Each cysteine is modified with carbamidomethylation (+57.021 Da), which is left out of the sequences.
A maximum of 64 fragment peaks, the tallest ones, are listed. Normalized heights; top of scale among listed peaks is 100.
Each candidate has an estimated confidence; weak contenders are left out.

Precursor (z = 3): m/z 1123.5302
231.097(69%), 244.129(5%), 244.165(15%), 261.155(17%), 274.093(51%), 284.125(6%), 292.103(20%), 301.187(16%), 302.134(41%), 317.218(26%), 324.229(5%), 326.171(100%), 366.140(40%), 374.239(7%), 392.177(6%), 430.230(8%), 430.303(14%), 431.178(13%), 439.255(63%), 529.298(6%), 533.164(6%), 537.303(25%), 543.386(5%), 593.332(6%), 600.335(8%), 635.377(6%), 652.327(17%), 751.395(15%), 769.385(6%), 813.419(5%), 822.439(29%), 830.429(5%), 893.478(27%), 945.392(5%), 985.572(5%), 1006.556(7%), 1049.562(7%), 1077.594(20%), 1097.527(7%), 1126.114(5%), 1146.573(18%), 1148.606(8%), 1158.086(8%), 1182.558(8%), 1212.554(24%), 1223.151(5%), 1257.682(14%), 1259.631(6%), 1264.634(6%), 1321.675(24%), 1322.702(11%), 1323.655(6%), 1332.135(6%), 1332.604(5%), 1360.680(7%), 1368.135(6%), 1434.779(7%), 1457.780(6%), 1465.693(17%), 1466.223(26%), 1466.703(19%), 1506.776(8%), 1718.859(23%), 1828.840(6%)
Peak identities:
231.097 → b2
302.134 → b3
317.218 → y3
1321.675 → y15
430.303 → y4
1257.682 → y15-CH4SO
431.178 → b4
1049.562 → y11
284.125 → b3-H2O
985.572 → y11-CH4SO
543.386 → y5
Peptide: TEAEGCDCLQGFQLVHSLGGGTGSGM(ox)GTLLLGK via the M+2 peak (confidence 0.50) / TEAEGCDCLQ(deam)GFQLVHSLGGGTGSGM(ox)GTLLLGK via the M+1 peak (confidence 0.20) / TEAEGCDCLQGFQ(deam)LVHSLGGGTGSGM(ox)GTLLLGK via the M+1 peak (confidence 0.20)
Measured neutral mass: 3367.569 Da (M+2 peak)

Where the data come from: Protease for the digest: trypsin.